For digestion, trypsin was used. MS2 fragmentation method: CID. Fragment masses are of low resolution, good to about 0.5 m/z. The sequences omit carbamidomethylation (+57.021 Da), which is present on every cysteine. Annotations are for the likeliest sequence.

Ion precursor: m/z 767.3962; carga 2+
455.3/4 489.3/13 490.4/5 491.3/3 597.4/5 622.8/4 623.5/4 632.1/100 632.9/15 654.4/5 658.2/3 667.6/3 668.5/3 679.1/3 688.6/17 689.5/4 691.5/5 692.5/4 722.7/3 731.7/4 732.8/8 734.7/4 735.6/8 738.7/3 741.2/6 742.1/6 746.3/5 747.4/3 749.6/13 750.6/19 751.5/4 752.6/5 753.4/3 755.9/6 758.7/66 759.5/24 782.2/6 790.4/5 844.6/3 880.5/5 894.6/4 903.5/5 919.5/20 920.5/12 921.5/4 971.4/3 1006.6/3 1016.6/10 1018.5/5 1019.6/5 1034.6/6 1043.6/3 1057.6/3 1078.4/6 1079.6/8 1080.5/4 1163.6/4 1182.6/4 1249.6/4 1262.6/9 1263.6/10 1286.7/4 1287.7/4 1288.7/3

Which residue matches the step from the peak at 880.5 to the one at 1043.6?
It works out to 163.1, which fits tyrosine (Y) (residue mass 163.1).

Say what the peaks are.
654.4: y5
919.5: y7 +HQ
1018.5: y8 +V
1262.6: y10 +PF
632.1: y10^2+
688.6: y11^2+ +L
752.6: b7
880.5: b8 +Q
1043.6: b9 +Y
1286.7: b11 +GW
597.4: b6-H2O
758.7: parent-H2O^2+
753.4: b7 isotope
920.5: y7 isotope
1287.7: b11 isotope

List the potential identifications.
ASLPFVHQYGWTK (very strong)

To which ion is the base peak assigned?
mz=632.1; ion=y10^2+; description=the last 10 residues (PFVHQYGWTK), charge 2+

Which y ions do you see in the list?
y5, y7, y8, y10 and y11.

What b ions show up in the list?
b7, b8, b9 and b11.